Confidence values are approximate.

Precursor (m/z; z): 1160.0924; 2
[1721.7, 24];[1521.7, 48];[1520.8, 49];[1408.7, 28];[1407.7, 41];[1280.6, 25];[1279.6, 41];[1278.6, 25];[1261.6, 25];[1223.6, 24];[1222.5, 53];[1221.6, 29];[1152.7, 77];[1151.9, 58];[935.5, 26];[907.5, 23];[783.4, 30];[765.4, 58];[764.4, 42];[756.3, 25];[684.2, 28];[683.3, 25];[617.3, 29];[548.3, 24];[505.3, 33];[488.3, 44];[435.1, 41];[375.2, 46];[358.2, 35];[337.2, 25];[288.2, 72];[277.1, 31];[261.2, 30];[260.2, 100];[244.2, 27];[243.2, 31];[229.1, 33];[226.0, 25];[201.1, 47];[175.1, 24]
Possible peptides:
1. DIENQTVLKDNDAVFEIDIK	probable
Calculated monoisotopic mass: 2318.1642 Da
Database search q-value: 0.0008
Protein match: Titin (TTN, Q8WZ42)
Residues: 9588-9607
Precursor neutral mass: 2318.170 Da
Order taken from the database: D1-I2, N4-K9, D10-V14, I19-K20
Matched peaks: {"260.2": "y2", "375.2": "y3", "488.3": "y4", "617.3": "y5", "764.4": "y6", "1278.6": "y11", "229.1": "b2", "358.2": "b3", "243.2": "y2-NH3", "1261.6": "y11-NH3", "683.3": "b6-H2O", "684.2": "b6-NH3", "783.4": "b7-NH3", "907.5": "b16-H2O++", "201.1": "a2", "1151.9": "precursor-NH3++"}

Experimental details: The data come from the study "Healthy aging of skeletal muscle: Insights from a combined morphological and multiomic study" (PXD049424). The sample under study is from Homo sapiens. The sample: material: skeletal muscle biopsy; clinical group: healthy (no neuromuscular disorder); extract: whole tissue protein lysate, tryptic digest. Proteins were subjected to digestion with trypsin. The fragmentation method was HCD, and the measurements were made on Orbitrap Fusion Lumos. Fragment masses are of low resolution, good to about 0.5 m/z.